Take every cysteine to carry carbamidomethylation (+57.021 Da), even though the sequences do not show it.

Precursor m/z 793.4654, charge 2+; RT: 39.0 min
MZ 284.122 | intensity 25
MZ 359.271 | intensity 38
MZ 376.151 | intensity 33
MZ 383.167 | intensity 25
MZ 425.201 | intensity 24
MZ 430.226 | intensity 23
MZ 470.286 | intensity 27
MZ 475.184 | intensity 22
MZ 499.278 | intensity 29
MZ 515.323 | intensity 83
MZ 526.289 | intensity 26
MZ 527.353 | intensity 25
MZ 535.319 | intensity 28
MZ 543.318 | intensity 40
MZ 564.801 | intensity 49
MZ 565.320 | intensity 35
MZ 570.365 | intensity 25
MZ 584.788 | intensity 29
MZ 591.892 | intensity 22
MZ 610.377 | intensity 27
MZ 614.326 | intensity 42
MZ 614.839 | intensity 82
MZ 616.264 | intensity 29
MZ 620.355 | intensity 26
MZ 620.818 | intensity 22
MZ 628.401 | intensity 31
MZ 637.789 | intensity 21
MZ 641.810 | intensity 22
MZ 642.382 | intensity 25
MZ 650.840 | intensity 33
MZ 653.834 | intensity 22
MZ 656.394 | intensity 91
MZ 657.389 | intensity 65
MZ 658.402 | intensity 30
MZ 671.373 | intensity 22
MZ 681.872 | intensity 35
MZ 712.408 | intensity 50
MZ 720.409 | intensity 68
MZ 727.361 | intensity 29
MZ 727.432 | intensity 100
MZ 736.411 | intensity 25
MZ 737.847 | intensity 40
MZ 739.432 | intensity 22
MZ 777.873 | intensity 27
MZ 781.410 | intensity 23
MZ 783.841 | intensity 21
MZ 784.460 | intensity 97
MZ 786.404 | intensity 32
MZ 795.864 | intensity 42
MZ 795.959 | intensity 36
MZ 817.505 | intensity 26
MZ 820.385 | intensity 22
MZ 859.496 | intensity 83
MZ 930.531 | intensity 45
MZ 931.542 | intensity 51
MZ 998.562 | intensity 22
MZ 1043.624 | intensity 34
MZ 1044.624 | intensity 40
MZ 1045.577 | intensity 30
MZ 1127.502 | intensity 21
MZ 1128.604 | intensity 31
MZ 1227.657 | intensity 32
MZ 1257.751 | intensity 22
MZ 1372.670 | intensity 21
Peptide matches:
1) KAESLIAAGTWVLVK (90%)
Chemical formula: C74H124N18O20
Mass error: -4.8 ppm
Matched intensity: 16%
Bonds covered: 6 of 14
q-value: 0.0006
Residues whose order the peaks leave open: K1-E3, S4-I6, G9-W11, L13-V14
Assignments: 359.271 y3 | 1257.751 y12 | 642.382 b6 | 784.460 b8 | 1128.604 b11 | 564.801 b11²⁺ | 1227.657 b12 | 720.409 b14²⁺

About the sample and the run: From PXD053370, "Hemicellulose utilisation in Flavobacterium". The biological source of the sample is Flavobacterium sp. F52. Digestion protease: trypsin. The instrument used was Orbitrap Fusion.